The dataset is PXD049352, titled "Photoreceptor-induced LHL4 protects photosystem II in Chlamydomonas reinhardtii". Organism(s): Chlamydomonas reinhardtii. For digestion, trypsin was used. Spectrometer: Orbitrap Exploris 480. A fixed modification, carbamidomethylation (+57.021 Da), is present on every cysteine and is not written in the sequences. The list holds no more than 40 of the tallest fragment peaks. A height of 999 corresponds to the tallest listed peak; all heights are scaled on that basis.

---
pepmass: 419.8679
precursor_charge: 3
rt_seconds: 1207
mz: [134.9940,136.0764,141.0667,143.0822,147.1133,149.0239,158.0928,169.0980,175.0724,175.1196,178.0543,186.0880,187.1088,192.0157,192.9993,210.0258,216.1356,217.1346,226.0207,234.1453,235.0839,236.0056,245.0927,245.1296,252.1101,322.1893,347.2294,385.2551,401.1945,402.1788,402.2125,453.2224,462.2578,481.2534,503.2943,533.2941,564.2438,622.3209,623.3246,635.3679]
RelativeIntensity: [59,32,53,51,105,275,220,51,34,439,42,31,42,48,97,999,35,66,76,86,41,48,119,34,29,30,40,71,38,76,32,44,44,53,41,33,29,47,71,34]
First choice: LNHACEADISK
Conf.: 90%
Mods: only the fixed ones
Calculated monoisotopic mass: 1256.5819 Da
Share of listed intensity explained: 10%
Backbone bonds with an ion: 5 of 10
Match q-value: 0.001
Protein: Golgi apparatus protein 1 (CHLRE_01g005050v5, A8JFZ2)
Residues: 484-494
Neutral mass: 1256.582 Da
Assignments: y1 (147.1133) | y2 (234.1453) | y3 (347.2294) | y4 (462.2578) | y5 (533.2941) | y2-H2O (216.1356) | y10-NH3^2 (564.2438)